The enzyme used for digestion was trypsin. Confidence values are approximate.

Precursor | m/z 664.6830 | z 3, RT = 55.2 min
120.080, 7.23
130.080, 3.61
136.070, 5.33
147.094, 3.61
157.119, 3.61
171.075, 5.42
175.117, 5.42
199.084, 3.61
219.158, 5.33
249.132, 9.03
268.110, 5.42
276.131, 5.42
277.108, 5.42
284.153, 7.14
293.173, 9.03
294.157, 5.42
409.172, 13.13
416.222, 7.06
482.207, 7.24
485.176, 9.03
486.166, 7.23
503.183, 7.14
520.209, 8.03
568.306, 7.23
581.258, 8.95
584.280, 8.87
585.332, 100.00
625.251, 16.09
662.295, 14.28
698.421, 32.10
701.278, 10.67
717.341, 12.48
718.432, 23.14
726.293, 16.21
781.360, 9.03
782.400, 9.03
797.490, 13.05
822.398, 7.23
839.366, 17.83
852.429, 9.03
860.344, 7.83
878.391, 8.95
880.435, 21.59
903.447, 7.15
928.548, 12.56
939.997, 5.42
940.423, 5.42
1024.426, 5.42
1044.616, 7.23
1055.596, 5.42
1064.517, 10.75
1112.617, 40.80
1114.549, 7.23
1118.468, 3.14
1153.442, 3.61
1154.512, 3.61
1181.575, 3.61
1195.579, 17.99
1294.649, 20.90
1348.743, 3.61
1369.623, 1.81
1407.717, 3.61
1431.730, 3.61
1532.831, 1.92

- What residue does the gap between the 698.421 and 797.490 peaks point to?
  Observed difference: 99.069. Matching residue: valine (V). Residue mass: 99.068.

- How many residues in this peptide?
  Number of residues: 17.

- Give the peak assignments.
  y1 = 175.117, y5 = 585.332, y5++ = 293.173, y6 = 698.421, y7 = 797.490, y10 = 1112.617, y12 = 1348.743, y16++ = 939.997, b6 = 781.360, b7 = 880.435, b9 = 1064.517, b10 = 1195.579, b11 = 1294.649, b12 = 1407.717, y5-NH3 = 568.306

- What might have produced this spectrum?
  LWNTEHVPSMVLPALER, very strong

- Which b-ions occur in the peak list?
  b6, b7, b9, b10, b11 and b12.

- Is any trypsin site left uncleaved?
  Missed sites: 0.

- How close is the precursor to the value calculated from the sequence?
  Calculated m/z 664.6839 implies an error of -1.4 ppm.

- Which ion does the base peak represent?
  m/z: 585.332 | Ion: y5 | Description: the last 5 residues (PALER), charge 1+